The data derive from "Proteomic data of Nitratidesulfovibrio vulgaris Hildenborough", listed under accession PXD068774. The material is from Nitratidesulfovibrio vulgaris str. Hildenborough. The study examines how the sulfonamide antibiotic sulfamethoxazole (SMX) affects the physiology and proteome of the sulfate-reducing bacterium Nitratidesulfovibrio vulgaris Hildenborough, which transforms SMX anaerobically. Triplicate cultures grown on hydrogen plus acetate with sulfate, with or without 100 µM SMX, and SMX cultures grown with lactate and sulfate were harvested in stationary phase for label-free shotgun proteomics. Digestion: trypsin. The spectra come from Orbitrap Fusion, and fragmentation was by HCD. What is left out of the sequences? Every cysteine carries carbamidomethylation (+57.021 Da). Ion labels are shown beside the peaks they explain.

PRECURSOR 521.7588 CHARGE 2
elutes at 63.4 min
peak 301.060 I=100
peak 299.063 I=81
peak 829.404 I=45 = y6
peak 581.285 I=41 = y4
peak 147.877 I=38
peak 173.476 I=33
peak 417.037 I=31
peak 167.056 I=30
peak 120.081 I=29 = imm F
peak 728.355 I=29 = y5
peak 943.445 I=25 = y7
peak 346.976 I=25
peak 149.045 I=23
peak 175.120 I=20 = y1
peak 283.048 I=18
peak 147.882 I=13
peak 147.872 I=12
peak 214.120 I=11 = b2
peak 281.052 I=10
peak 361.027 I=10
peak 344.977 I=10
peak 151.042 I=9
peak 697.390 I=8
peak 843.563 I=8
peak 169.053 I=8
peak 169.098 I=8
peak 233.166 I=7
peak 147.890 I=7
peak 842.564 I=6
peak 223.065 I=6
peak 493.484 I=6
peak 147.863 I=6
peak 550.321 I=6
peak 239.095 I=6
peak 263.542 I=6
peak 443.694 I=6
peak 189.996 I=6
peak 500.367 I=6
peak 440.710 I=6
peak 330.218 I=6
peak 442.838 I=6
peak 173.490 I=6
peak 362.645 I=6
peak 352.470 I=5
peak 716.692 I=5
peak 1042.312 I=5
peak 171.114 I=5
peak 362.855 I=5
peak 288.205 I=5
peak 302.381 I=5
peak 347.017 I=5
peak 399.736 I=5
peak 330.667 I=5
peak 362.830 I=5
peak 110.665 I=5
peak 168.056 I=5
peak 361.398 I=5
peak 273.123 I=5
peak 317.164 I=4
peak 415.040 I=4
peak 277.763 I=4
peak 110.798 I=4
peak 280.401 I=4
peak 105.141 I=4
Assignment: VNTFGWYR (confident)
Bond coverage: 5 of 7 | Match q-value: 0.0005 | Organism: Nitratidesulfovibrio vulgaris | Neutral mass: 1041.503 Da | Order taken from the database: G5-Y7